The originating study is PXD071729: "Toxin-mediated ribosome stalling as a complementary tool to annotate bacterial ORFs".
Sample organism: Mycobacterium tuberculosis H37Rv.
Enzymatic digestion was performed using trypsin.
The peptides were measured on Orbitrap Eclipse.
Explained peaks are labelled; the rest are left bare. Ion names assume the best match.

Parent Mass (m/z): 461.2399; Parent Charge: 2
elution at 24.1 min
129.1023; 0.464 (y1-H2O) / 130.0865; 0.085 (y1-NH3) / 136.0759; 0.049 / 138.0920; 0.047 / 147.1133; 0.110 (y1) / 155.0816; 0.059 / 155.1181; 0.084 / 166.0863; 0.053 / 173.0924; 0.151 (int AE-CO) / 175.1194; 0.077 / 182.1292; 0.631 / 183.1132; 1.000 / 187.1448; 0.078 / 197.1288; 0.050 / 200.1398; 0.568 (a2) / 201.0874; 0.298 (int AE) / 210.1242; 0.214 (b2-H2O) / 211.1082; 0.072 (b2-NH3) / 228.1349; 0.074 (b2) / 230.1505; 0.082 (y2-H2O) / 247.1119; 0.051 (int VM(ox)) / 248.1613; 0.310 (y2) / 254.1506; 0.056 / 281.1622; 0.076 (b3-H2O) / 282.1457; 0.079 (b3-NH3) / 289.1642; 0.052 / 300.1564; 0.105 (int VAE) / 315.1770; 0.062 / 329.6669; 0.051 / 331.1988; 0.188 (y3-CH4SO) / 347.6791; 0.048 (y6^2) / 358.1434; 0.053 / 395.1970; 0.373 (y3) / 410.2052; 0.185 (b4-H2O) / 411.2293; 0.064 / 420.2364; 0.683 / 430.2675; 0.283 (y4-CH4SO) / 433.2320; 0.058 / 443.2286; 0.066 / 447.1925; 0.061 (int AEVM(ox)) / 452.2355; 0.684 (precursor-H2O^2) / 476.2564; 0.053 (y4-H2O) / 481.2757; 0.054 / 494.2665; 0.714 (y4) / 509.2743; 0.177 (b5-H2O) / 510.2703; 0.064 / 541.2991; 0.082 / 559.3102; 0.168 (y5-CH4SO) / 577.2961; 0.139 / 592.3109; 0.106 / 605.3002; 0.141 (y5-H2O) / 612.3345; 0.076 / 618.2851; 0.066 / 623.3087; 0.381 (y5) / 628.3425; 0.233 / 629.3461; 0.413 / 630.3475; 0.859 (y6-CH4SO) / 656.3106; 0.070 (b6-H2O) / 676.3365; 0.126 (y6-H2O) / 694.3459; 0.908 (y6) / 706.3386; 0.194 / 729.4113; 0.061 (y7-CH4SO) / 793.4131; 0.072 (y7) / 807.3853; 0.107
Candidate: QVAEVM(ox)TK, confident, 99%
Modified residues: oxidation on M6
Chemical formula: C38H68N10O14S
Monoisotopic mass: 920.4637 Da
Precursor mass error: +1.7 ppm
Cleavages seen: 7 of 7
Protein: Inosine-5'-monophosphate dehydrogenase (guaB, P9WKI7)
Protein positions: 184-191
Measured neutral mass: 920.465 Da